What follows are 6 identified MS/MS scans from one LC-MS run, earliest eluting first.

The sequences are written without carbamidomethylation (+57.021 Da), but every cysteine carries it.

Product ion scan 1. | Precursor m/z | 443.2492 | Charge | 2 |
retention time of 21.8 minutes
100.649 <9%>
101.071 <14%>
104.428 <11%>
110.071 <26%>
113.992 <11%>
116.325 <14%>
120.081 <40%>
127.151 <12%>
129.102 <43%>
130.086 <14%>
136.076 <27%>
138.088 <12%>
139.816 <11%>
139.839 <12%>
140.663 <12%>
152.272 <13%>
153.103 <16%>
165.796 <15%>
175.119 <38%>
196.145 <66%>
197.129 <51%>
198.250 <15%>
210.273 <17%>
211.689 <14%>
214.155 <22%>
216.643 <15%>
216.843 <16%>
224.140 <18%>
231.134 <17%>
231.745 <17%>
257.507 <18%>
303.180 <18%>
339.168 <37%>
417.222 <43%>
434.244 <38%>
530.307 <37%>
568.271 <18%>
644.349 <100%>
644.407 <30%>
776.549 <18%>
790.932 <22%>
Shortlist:
1. QLNLNQR 98%
Backbone bonds with an ion: 5 of 6 | Precursor neutral mass: 884.484 Da
Fragment ions: y5 at 644.349; y3 at 417.222; y1 at 175.119; p-H2O++ at 434.244; y4 at 530.307; b3-NH3 at 339.168; a2 at 214.155; b2-H2O at 224.140; y2 at 303.180; a1 at 101.071

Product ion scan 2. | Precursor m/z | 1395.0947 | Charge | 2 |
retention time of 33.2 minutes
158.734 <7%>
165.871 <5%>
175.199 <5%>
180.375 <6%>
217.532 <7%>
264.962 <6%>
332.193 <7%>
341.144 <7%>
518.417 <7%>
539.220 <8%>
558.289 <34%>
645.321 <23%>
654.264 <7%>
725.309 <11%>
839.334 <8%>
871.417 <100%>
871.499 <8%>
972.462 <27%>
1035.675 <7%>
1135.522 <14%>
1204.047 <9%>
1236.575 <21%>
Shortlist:
1. TYNNFDTNSSVM[+15.9949]YTYTPESPENAK 90%
Backbone bonds with an ion: 7 of 23 | Precursor neutral mass: 2788.175 Da
Fragment ions: y8 at 871.417; y5 at 558.289; y9 at 972.462; y6 at 645.321; y11 at 1236.575; y10 at 1135.522; PEN internal at 341.144; y3 at 332.193

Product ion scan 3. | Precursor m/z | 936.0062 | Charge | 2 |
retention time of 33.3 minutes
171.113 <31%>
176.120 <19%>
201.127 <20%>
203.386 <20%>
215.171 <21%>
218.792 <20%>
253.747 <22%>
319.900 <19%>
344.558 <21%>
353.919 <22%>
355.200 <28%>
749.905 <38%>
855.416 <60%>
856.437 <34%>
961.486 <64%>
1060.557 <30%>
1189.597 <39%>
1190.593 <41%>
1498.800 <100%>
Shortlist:
1. AVTTPVIEVHISNTYAR 90%
Backbone bonds with an ion: 5 of 16 | Precursor neutral mass: 1869.998 Da
Fragment ions: y13 at 1498.800; y8 at 961.486; y10 iso1 at 1190.593; y10 at 1189.597; y13++ at 749.905; b2 at 171.113; y9 at 1060.557; b4-H2O at 355.200

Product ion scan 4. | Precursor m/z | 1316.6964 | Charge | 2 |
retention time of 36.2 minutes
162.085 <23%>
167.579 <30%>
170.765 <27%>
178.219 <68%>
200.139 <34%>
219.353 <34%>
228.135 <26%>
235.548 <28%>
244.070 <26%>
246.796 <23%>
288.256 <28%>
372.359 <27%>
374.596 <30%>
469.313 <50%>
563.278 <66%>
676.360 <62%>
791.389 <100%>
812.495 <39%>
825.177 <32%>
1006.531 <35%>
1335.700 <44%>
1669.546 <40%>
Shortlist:
1. NIKLETLNASSNQLTTIDLSNNTK 90%
Backbone bonds with an ion: 6 of 23 | Precursor neutral mass: 2631.378 Da
Fragment ions: y7 at 791.389; y5 at 563.278; y6 at 676.360; b4 at 469.313; b7 at 812.495; a2 at 200.139; b2 at 228.135

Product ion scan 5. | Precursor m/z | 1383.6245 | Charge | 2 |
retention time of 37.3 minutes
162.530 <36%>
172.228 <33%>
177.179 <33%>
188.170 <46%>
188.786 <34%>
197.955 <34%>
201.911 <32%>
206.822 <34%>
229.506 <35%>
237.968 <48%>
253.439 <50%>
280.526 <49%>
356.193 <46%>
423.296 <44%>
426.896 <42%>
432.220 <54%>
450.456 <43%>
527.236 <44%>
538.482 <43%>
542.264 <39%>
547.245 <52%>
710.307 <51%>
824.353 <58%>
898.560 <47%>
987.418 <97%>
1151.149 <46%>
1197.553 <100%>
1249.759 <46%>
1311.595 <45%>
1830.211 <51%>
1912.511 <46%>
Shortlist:
1. NLQTASM[+15.9949]ASVTSM[+15.9949]TNPLYNYDGNNK 90%
Backbone bonds with an ion: 8 of 24 | Precursor neutral mass: 2765.234 Da
Fragment ions: y10 at 1197.553; y8 at 987.418; y7 at 824.353; y4 at 432.220; y5 at 547.245; y6 at 710.307; b3 at 356.193; y11 at 1311.595

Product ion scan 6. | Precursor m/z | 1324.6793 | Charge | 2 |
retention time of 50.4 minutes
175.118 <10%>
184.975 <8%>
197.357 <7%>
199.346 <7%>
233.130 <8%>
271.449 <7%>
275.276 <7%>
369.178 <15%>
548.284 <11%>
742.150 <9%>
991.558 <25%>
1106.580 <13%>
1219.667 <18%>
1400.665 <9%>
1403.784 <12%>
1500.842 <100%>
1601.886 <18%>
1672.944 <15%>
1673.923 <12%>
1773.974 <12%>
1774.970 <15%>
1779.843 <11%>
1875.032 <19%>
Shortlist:
1. IADNSAAMTTATPAIIDINYILAER 90%
Backbone bonds with an ion: 10 of 24 | Precursor neutral mass: 2647.344 Da
Fragment ions: y13 at 1500.842; y8 at 991.558; y17 at 1875.032; y10 at 1219.667; y14 at 1601.886; y15 at 1672.944; y16 iso1 at 1774.970; y9 at 1106.580; y12 at 1403.784; y16 at 1773.974; y1 at 175.118

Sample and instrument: Sample: Flavobacterium johnsoniae UW101. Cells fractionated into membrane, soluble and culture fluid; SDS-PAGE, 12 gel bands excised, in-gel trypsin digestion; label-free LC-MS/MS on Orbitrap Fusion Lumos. Recorded for this sample: strain: UW101; extract: SDS-PAGE gel bands, trypsin digest. Enzymatic digestion was performed using trypsin. The mass spectrometer used for acquisition was Orbitrap Fusion Lumos.